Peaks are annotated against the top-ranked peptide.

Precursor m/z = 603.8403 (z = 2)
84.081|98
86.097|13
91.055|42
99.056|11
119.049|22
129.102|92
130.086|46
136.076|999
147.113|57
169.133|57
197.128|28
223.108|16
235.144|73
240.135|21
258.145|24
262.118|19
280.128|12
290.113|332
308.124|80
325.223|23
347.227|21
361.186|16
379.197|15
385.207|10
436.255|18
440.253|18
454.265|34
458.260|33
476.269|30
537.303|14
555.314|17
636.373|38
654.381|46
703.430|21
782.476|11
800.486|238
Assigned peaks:
mz,ion
147.113,y1 +K
347.227,y3 +TV
476.269,y4 +E
703.430,y6 +VK
800.486,y7 +P
308.124,b3 +GSY
129.102,y1-H2O
130.086,y1-NH3
458.260,y4-H2O
782.476,y7-H2O
290.113,b3-H2O
280.128,a3
169.133,int. VP-CO
197.128,int. VP
240.135,int. KE-H2O
258.145,int. KE
325.223,int. PVK
454.265,int. PVKE
555.314,int. PVKET
654.381,int. PVKETV
84.081,K-NH3 immonium
136.076,Y immonium
Suggested sequence: GSYVPVKETVK (99%)
Modified residues: none
Theoretical neutral mass: 1205.6656 Da
Error: +0.4 ppm
Explained intensity: 88%
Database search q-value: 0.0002
From protein: ATP synthase subunit beta (atpD, A0A0B6ASD8)
Location: 425-435
Species: Priestia megaterium
Precursor neutral mass: 1205.666 Da
Order taken from the database: G1-Y3, V6-K7, T9-V10

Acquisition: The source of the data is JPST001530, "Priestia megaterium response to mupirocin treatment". Sample source (organism): Priestia megaterium NBRC 15308 = ATCC 14581. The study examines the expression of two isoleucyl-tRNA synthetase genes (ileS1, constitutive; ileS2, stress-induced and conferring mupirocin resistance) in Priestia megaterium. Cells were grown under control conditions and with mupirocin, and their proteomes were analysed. Conditions of this sample: strain: NBRC 15308 (ATCC 14581). The digest was prepared with trypsin. Spectra from Q Exactive.